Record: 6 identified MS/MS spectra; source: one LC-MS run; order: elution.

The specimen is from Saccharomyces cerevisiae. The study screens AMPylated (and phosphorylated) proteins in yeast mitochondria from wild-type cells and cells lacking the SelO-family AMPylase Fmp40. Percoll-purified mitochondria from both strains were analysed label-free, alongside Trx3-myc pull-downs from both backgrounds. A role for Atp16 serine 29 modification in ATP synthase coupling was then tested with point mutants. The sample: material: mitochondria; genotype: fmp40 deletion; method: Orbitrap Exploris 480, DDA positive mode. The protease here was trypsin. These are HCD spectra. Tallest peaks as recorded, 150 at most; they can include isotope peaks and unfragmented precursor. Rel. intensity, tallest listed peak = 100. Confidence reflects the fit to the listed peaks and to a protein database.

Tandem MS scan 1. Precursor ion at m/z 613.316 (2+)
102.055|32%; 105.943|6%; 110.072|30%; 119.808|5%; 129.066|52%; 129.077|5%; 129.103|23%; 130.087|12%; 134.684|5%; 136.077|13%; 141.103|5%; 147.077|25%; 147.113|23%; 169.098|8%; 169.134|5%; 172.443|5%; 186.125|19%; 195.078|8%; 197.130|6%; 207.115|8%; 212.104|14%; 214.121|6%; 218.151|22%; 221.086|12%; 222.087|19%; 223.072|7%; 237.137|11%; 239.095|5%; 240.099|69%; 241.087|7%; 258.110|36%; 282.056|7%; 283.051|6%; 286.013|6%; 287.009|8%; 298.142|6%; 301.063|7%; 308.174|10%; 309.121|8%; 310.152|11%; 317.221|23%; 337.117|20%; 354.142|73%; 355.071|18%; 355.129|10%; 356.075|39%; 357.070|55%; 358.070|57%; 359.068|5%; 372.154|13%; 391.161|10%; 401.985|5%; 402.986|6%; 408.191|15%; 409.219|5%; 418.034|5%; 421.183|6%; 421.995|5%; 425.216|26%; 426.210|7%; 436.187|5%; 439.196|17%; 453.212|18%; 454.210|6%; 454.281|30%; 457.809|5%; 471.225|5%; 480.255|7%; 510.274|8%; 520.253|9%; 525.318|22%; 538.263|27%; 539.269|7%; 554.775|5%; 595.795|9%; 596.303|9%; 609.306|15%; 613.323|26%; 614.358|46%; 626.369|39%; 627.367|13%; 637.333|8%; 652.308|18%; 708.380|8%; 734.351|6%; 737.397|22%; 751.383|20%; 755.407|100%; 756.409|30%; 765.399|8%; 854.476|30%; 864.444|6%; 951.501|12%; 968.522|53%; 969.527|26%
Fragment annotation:
| m/z | ion |
|---|---|
| 147.113 | y1 +K |
| 218.151 | y2 +A |
| 317.221 | y3 +V |
| 454.281 | y4 +H |
| 525.318 | y5 +A |
| 626.369 | y6 +T |
| 755.407 | y7 +E |
| 854.476 | y8 +V |
| 968.522 | y9 +N |
| 258.110 | b2 +EQ |
| 372.154 | b3 +N |
| 471.225 | b4 +V |
| 129.103 | y1-H2O |
| 130.087 | y1-NH3 |
| 737.397 | y7-H2O |
| 951.501 | y9-NH3 |
| 240.099 | b2-H2O |
| 241.087 | b2-NH3 |
| 354.142 | b3-H2O |
| 355.129 | b3-NH3 |
| 453.212 | b4-H2O |
| 102.055 | a1 |
| 186.125 | int NV-CO |
| 214.121 | int NV |
| 237.137 | int HV |
| 308.174 | int AHV |
| 310.152 | int TAH |
| 409.219 | int TAHV |
| 439.196 | int ETAH |
| 110.072 | imm. H |
| 627.367 | y6 isotope |
| 756.409 | y7 isotope |
| 969.527 | y9 isotope |
Match: EQNVETAHVAK
Probability: 99%
Backbone bonds with an ion: 9 of 10 | Peptide ends: one end was not made by the enzyme

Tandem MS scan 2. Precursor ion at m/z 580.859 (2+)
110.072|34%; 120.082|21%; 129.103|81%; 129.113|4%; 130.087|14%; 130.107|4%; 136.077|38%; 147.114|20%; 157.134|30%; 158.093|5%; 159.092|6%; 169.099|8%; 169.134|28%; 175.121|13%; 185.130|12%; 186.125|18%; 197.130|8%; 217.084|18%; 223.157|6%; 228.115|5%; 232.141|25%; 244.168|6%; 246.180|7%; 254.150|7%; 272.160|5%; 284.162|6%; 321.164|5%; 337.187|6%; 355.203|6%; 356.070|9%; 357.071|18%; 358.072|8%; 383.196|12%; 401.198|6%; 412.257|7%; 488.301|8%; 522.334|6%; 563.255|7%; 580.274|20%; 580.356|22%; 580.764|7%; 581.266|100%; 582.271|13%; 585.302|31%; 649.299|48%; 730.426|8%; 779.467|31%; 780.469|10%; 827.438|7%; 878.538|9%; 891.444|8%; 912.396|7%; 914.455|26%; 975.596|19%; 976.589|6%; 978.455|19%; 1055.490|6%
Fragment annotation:
| m/z | ion |
|---|---|
| 147.114 | y1 +K |
| 246.180 | y2 +V |
| 522.334 | y4 +YI |
| 779.467 | y7 +SAV |
| 878.538 | y8 +V |
| 975.596 | y9 +P |
| 488.301 | y9^2 |
| 186.125 | b2 +GK |
| 129.103 | y1-H2O |
| 130.087 | y1-NH3 |
| 169.099 | b2-NH3 |
| 284.162 | int PVS |
| 355.203 | int PVSA |
| 412.257 | int KPVS |
| 136.077 | imm. Y |
| 130.107 | y1-H2O isotope |
| 780.469 | y7 isotope |
Match: GKPVSAVYIVK
Probability: 99%
Backbone bonds with an ion: 6 of 10 | Peptide ends: one end was not made by the enzyme

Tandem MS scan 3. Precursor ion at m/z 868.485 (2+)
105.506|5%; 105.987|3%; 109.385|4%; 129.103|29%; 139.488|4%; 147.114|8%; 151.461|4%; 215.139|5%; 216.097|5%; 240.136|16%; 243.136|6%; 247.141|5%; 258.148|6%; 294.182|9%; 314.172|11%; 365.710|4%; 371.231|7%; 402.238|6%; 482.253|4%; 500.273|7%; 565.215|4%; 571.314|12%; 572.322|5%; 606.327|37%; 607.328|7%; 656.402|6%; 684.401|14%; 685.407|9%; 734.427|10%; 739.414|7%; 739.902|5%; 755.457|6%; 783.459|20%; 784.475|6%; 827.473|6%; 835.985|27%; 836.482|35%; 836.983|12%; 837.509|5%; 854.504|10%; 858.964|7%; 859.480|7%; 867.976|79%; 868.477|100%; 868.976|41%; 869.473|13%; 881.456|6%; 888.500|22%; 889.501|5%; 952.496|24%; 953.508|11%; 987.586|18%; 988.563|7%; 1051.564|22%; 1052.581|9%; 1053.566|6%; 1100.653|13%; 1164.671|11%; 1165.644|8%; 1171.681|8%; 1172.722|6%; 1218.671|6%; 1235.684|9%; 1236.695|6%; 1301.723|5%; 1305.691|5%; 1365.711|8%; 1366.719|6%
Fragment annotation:
| m/z | ion |
|---|---|
| 147.114 | y1 +K |
| 294.182 | y2 +F |
| 606.327 | y5 +PSQ |
| 734.427 | y6 +K |
| 881.456 | y7 +M[Oxidation] |
| 952.496 | y8 +A |
| 1051.564 | y9 +V |
| 1164.671 | y10 +L |
| 1235.684 | y11 +A |
| 739.414 | y13^2 +LE |
| 258.148 | b2 +KE |
| 371.231 | b3 +L |
| 500.273 | b4 +E |
| 571.314 | b5 +A |
| 684.401 | b6 +L |
| 783.459 | b7 +V |
| 854.504 | b8 +A |
| 129.103 | y1-H2O |
| 888.500 | y8-CH4SO |
| 1100.653 | y10-CH4SO |
| 1218.671 | y11-NH3 |
| 240.136 | b2-H2O |
| 482.253 | b4-H2O |
| 836.482 | b8-H2O |
| 656.402 | a6 |
| 835.985 | parent-CH4SO^2 |
| 858.964 | parent-H2O^2 |
| 859.480 | parent-NH3^2 |
| 867.976 | parent^2 |
| 215.139 | int EL-CO |
| 243.136 | int EL |
| 314.172 | int LEA |
| 572.322 | b5 isotope |
| 607.328 | y5 isotope |
| 685.407 | b6 isotope |
| 868.477 | parent^2 isotope |
| 868.976 | parent^2 2nd isotope |
| 869.473 | parent^2 3rd isotope |
| 889.501 | y8-CH4SO isotope |
| 953.508 | y8 isotope |
| 1236.695 | y11 isotope |
Match: KELEALVAM[Oxidation]KPSQFK isolated at M+1
Probability: 99%
Backbone bonds with an ion: 11 of 14

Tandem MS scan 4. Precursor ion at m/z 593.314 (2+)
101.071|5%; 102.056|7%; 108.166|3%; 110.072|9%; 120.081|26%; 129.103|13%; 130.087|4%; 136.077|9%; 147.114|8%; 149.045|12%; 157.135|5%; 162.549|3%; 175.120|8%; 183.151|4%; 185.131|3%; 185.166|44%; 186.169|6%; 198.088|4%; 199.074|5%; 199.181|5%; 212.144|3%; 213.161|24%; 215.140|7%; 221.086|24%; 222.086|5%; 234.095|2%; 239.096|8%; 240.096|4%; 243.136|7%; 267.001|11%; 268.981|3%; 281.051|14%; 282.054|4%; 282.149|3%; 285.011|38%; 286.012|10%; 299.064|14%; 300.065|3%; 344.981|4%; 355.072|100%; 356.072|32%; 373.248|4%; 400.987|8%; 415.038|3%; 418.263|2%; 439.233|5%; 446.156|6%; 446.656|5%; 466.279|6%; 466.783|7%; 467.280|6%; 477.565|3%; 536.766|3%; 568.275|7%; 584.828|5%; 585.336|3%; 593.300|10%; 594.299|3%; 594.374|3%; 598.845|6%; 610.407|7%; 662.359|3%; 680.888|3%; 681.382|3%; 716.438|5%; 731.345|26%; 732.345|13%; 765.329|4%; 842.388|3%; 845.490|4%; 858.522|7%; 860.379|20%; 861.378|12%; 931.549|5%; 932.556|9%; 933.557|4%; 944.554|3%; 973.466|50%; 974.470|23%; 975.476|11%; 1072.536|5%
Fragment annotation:
| m/z | ion |
|---|---|
| 175.120 | y1 +R |
| 439.233 | y3 +TY |
| 568.275 | y4 +E |
| 731.345 | y5 +Y |
| 860.379 | y6 +E |
| 973.466 | y7 +L |
| 1072.536 | y8 +V |
| 536.766 | y8^2 |
| 213.161 | b2 +LV |
| 185.166 | a2 |
| 102.056 | imm. E |
| 136.077 | imm. Y |
| 186.169 | a2 isotope |
| 732.345 | y5 isotope |
| 861.378 | y6 isotope |
| 974.470 | y7 isotope |
| 975.476 | y7 2nd isotope |
Match: LVLEYETYR
Probability: 99%
Backbone bonds with an ion: 7 of 8 | Peptide ends: one end was not made by the enzyme

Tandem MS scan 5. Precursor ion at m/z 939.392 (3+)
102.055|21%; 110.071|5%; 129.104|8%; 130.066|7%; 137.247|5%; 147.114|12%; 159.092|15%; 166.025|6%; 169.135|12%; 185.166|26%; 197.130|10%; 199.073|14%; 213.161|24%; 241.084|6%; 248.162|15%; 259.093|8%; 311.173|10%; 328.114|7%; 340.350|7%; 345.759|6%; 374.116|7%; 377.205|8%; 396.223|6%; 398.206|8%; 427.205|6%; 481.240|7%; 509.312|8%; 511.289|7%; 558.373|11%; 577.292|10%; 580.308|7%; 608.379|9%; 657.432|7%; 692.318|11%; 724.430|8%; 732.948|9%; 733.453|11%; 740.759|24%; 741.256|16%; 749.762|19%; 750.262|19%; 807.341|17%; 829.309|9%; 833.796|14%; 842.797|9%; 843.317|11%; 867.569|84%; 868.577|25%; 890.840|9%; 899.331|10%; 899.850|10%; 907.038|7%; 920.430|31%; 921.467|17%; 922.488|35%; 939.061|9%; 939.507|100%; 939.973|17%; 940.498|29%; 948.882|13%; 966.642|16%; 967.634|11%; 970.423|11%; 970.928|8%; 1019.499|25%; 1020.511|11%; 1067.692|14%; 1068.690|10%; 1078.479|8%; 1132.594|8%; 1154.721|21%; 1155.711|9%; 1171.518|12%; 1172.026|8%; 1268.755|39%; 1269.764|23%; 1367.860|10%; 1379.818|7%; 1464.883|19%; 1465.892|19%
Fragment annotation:
| m/z | ion |
|---|---|
| 147.114 | y1 +K |
| 248.162 | y2 +T |
| 377.205 | y3 +E |
| 577.292 | y5 +AE |
| 692.318 | y6 +D |
| 807.341 | y7 +D |
| 920.430 | y8 +L |
| 1019.499 | y9 +V |
| 1132.594 | y10 +L |
| 970.423 | y16^2 |
| 1078.479 | y18^2 +SE |
| 1171.518 | y20^2 +GE |
| 129.104 | y1-H2O |
| 199.073 | b2-H2O |
| 328.114 | b3-H2O |
| 102.055 | a1 |
| 159.092 | imm. W |
| 970.928 | y16^2 isotope |
| 1020.511 | y9 isotope |
| 1172.026 | y20^2 isotope |
Match: ESEEGESEPIEEDWLVLDDAEETK with a calcium ion in place of two protons (+37.947 Da); the site is not settled
Probability: 90%

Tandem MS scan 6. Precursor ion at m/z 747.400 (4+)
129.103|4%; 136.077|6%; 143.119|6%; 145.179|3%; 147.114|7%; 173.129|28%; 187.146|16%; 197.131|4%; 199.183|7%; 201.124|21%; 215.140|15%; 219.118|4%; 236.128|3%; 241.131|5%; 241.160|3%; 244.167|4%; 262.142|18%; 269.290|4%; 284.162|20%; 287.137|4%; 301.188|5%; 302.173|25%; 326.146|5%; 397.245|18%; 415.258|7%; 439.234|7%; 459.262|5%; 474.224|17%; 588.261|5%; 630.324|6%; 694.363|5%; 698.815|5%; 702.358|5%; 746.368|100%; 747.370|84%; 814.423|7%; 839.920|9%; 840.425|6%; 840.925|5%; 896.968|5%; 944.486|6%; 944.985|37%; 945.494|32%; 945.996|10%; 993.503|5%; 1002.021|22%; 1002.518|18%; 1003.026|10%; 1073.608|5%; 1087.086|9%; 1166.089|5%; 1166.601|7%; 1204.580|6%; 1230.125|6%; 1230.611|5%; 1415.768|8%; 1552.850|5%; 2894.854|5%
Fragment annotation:
| m/z | ion |
|---|---|
| 147.114 | y1 +K |
| 262.142 | y2 +D |
| 474.224 | y4 +PN[Deamidated] |
| 588.261 | y5 +N |
| 694.363 | y12^2 |
| 839.920 | y14^2 +YQ |
| 944.985 | y16^2 +PL |
| 630.324 | y16^3 |
| 1002.021 | y17^2 +N |
| 1166.089 | y21^2 |
| 1230.125 | y23^2 +GA |
| 201.124 | b2 +SI |
| 302.173 | b3 +T |
| 415.258 | b4 +L |
| 129.103 | y1-H2O |
| 993.503 | y17-NH3^2 |
| 284.162 | b3-H2O |
| 397.245 | b4-H2O |
| 173.129 | a2 |
| 187.146 | int IT-CO |
| 197.131 | int IT-H2O |
| 215.140 | int IT |
| 287.137 | int GAGT |
| 136.077 | imm. Y |
| 840.425 | y14^2 isotope |
| 840.925 | y14^2 2nd isotope |
| 945.494 | y16^2 isotope |
| 945.996 | y16^2 2nd isotope |
| 1002.518 | y17^2 isotope |
| 1003.026 | y17^2 2nd isotope |
| 1166.601 | y21^2 isotope |
Match: SITLLGAGTGINPLYQLAHHIVENPN[Deamidated]DK
Probability: 90%
Backbone bonds with an ion: 13 of 27